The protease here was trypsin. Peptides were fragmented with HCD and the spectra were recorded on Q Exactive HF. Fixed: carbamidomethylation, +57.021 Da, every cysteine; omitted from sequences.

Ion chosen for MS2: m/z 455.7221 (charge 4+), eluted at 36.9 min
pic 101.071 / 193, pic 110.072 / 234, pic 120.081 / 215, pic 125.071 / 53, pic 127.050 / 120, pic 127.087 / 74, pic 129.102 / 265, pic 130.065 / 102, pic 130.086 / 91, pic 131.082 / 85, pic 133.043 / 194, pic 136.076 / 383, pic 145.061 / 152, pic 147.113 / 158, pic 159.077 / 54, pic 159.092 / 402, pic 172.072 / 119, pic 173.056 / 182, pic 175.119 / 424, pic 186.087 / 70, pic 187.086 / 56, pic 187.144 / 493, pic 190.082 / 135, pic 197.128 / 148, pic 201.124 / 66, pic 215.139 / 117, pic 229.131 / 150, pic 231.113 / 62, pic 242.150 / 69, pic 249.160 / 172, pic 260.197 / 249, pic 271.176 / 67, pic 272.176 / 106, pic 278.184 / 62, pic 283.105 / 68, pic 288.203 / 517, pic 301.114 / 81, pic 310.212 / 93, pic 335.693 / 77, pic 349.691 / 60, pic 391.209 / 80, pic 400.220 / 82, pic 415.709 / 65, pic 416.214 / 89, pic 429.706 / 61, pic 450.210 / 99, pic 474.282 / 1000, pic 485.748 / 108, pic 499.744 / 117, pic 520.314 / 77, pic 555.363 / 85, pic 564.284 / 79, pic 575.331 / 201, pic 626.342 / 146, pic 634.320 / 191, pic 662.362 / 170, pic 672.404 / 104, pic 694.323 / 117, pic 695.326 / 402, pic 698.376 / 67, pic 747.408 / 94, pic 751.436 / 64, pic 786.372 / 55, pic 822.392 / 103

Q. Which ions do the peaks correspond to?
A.
y1 +R 175.119
y2 +I 288.203
y3 +W 474.282
y4 +T 575.331
y5 +S 662.362
y6 +C 822.392
b2 +DG 173.056
b3 +Q 301.114
b9^2+ 450.210
b10^2+ +V 499.744
y2-NH3 271.176
y3-NH3^2+ 229.131
b3-H2O 283.105
a2 145.061
immonium Q 101.071
immonium H 110.072
immonium C(cam) 133.043
immonium W 159.092

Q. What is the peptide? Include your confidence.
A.
1. DGQGPLHHGVCSTWIR - 99%